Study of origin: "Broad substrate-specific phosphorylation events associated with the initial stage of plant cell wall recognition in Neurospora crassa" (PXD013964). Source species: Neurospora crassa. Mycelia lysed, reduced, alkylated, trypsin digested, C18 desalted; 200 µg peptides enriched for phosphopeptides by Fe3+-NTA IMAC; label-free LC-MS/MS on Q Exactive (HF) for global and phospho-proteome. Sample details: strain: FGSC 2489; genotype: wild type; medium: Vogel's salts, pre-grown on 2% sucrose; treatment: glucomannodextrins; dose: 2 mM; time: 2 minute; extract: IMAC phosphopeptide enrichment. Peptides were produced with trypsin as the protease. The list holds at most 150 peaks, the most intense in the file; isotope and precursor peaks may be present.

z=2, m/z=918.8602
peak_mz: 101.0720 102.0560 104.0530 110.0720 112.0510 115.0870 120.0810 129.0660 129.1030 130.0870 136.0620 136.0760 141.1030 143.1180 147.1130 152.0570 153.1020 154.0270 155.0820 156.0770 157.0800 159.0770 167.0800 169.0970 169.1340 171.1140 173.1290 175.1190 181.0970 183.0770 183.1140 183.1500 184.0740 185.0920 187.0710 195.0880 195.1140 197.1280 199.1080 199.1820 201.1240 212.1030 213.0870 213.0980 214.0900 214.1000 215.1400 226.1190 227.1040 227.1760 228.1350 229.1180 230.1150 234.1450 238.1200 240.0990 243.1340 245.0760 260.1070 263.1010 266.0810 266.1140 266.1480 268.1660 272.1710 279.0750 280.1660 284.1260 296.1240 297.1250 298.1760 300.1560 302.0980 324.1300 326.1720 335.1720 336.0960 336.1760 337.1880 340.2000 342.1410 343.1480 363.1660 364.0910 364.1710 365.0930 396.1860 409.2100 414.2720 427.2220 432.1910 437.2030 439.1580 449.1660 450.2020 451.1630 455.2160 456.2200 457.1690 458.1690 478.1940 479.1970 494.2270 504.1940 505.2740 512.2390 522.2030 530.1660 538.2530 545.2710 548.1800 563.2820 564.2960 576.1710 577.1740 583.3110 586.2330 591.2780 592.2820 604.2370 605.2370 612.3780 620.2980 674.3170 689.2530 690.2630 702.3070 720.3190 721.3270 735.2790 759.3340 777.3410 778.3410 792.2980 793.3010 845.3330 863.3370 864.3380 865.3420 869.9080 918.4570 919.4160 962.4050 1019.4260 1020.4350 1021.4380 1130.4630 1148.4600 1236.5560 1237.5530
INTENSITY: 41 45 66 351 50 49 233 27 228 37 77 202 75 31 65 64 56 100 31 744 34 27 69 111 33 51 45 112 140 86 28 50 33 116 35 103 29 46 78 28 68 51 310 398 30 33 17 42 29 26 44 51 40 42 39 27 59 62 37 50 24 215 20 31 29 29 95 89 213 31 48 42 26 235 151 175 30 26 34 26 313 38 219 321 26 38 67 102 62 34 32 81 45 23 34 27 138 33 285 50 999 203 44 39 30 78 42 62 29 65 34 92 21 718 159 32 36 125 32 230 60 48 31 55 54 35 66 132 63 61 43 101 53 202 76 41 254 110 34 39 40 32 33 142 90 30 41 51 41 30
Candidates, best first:
1. (-17.03)-QAT(+79.97)PDLEGVAGMFDEGH (confidence 0.99)
Modifications: cyclisation to pyroglutamate on the N-terminus and phosphorylation on T3 | Precursor error: -0.8 ppm | Explained intensity: 69% | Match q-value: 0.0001 | Source protein: Nuclear import and export protein Msn5 (NCU02387, Q7S4P7) | Location: 1260-1276 | Precursor neutral mass: 1835.706 Da
Explained peaks:
- 478.1940: b5-H3PO4
- 156.0770: y1
- 576.1710: b5
- 213.0980: y2
- 110.0720: imm(H)
- 364.0910: b3
- 342.1410: y3
- 213.0870: internal PD
- 457.1690: y4
- 863.3370: y8
- 324.1300: y3-H2O
- 120.0810: imm(F)
- 604.2370: y5
- 363.1660: b4-H3PO4
- 266.1140: b3-H3PO4
- 479.1970: b5-H3PO4 isotope
- 792.2980: y7
- 577.1740: b5 isotope
- 326.1720: internal PDL
- 1019.4260: y10
- 455.2160: internal PDLE
- 720.3190: b7-H3PO4
- 591.2780: b6-H3PO4
- 185.0920: internal PD-CO
- 864.3380: y8 isotope
- 195.0880: y2-H2O
- 777.3410: b8-H3PO4
- 1020.4350: y10 isotope
- 183.0770: b2
- 512.2390: internal PDLEG
- 793.3010: y7 isotope
- 201.1240: internal DL-CO
- 104.0530: imm(M)
- 721.3270: b7-H3PO4 isotope
- 245.0760: internal DE
- 735.2790: y6
- 605.2370: y5 isotope
- 243.1340: internal LE
- 689.2530: b6
- 778.3410: b8-H3PO4 isotope
- 1148.4600: y11
- 171.1140: internal VA
- 229.1180: internal DL
- 263.1010: internal FD
- 458.1690: y4 isotope
- 102.0560: imm(E)
- 439.1580: y4-H2O
- 228.1350: internal GVA
- 300.1560: internal LEG
- 101.0720: imm(Q)
- 1130.4630: y11-H2O
- 845.3330: y8-H2O
- 343.1480: y3 isotope
- 365.0930: b3 isotope
- 260.1070: internal AGM
- 187.0710: internal EG
- 157.0800: y1 isotope
- 865.3420: y8 2nd isotope
- 548.1800: a5
- 214.1000: y2 isotope
- 962.4050: y9
- 456.2200: internal PDLE isotope
- 592.2820: b6-H3PO4 isotope
- 143.1180: internal VA-CO
- 155.0820: a2
- 1021.4380: y10 2nd isotope
- 214.0900: internal PD isotope
- 336.0960: a3
- 279.0750: internal T(+79.97)P
- 451.1630: internal GMFD
- 129.0660: internal AG
- 159.0770: internal EG-CO
- 364.1710: b4-H3PO4 isotope
- 302.0980: internal DEG
- 449.1660: internal FDEG
- 215.1400: internal LE-CO